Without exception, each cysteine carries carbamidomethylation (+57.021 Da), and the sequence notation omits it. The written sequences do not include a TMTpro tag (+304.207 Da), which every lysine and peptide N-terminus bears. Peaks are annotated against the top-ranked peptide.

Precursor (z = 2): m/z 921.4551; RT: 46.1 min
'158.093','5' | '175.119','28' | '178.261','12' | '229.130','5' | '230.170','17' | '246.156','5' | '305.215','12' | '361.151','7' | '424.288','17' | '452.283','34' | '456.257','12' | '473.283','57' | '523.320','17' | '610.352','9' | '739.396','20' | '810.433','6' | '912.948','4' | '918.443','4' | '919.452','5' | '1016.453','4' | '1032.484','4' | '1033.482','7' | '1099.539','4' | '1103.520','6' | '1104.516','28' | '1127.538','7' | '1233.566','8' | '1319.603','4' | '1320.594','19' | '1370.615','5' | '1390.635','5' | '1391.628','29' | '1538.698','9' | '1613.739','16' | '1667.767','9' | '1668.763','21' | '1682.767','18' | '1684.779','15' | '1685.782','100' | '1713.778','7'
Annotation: y1 175.119 | y2 246.156 | y4 473.283 | y8 918.443 | y9 1032.484 | y10 1103.520 | y12 1319.603 | y13 1390.635 | b1 452.283 | b2 523.320 | b3 610.352 | b4 739.396 | b5 810.433 | y1-NH3 158.093 | y2-NH3 229.130 | y4-NH3 456.257 | b8-NH3 1127.538 | a1 424.288 | parent-NH3(2+) 912.948 | whole tag 305.215 | y8 iso1 919.452
Call: FASEANGYQD(-h2o)NIAR [0.85]; alternatively something unlisted [0.15]
Mods: dehydration on D10; Formula: C74[13C]7H121N21[15N]2O26; Monoisotopic mass: 1840.9029 Da; Mass error: -3.9 ppm; From protein: Desmin (Des, P31001); Position in protein: 355-368; Protein's organism: Mus musculus; Precursor neutral mass: 1840.896 Da

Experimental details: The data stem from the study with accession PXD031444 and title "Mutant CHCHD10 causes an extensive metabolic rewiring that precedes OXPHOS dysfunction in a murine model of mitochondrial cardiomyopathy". This one is from Mus musculus. Experimental condition: material: heart. Enzyme used for proteolysis: trypsin. The peptide ions were fragmented by HCD; the mass spectrometer was Orbitrap Fusion Lumos.